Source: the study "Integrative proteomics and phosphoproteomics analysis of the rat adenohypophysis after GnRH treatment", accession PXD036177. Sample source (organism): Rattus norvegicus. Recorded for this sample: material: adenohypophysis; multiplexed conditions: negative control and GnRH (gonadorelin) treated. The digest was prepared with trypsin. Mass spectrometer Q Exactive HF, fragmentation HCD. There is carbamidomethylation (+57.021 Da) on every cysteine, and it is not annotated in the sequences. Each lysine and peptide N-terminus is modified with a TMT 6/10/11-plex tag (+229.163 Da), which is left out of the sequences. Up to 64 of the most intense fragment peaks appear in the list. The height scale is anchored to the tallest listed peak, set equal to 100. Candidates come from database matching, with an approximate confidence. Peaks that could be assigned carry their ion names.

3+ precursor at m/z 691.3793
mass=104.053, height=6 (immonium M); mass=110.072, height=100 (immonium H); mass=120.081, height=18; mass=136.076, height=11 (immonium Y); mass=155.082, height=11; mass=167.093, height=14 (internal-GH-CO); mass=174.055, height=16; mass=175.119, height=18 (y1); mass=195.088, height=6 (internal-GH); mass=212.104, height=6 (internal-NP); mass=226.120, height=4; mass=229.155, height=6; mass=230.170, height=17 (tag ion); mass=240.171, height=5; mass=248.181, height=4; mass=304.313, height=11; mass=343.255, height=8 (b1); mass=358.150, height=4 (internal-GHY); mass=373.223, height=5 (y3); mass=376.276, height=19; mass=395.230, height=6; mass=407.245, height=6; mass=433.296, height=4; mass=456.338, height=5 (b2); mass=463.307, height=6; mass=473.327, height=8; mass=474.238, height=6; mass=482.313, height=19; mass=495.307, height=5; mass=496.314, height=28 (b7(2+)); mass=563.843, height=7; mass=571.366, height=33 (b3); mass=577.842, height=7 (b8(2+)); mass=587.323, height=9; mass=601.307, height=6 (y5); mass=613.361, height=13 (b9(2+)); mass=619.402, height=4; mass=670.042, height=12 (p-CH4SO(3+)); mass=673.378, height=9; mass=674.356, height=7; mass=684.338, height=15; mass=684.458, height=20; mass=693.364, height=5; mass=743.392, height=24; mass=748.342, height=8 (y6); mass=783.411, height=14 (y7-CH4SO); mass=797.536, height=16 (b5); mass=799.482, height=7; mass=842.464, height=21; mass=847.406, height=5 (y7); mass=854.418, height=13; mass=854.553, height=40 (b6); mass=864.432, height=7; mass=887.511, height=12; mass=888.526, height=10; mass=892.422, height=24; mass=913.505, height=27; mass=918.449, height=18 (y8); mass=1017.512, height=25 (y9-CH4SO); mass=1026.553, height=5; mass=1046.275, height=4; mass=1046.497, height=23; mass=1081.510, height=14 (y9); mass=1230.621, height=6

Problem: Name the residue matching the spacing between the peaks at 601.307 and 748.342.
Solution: It works out to 147.035, which fits methionine (M) with oxidation (residue mass 147.035).

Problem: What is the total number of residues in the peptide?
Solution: Its length is 16 residues.

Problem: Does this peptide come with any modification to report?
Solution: Yes: oxidation on M11.

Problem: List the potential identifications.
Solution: ILDLLGHYAVM(ox)NNPTR (confident)

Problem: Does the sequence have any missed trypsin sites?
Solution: Count: 0.

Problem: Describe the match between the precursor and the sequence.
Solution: The mass error is +3.5 ppm, as the calculated m/z is 691.3769.

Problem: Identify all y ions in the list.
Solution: y1, y3, y5, y6, y7, y8 and y9.

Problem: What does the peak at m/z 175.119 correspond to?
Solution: That peak, m/z 175.119, is y1: the last residue (R), charge 1+.